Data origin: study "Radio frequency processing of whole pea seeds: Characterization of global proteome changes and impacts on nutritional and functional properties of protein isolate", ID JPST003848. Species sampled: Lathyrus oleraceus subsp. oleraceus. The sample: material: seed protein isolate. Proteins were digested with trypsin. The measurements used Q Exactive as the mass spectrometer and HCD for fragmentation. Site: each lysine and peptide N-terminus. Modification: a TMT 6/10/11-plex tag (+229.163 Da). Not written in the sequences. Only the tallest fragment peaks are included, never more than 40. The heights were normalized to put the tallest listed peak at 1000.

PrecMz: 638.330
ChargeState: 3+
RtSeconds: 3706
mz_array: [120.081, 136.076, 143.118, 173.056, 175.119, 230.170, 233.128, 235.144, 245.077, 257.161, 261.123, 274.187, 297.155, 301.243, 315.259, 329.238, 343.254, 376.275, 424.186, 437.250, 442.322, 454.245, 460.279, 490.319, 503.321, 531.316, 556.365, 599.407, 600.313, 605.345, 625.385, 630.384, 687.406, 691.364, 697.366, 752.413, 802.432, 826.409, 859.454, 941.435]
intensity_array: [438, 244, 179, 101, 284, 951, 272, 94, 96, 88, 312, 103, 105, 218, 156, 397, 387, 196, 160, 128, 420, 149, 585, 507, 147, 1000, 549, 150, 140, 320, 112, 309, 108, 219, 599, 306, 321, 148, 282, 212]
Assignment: VMAVGDGIDEPYYVR [0.99]
Elemental formula: C83[13C]4H134N19[15N]O26S
Calculated mass: 1911.9603 Da
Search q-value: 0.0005
Organism: Pisum sativum
Order not fixed by the main ion series: none
Peaks accounted for: 531.316 (b(3)), 230.170 (intact tag), 697.366 (y(5)), 460.279 (b(2)), 329.238 (b(1)), 802.432 (b(6)), 261.123 (internal PY), 630.384 (b(4)), 175.119 (y(1)), 859.454 (b(7)), 233.128 (internal PY-CO), 136.076 (imm(Y)), 301.243 (a(1)), 941.435 (y(7)), 424.186 (internal PYY), 826.409 (y(6)), 503.321 (a(3)), 600.313 (y(4)), 437.250 (y(3)), 687.406 (b(5)), 274.187 (y(2)), 173.056 (internal GD), 245.077 (internal DE), 257.161 (y(2)-NH3)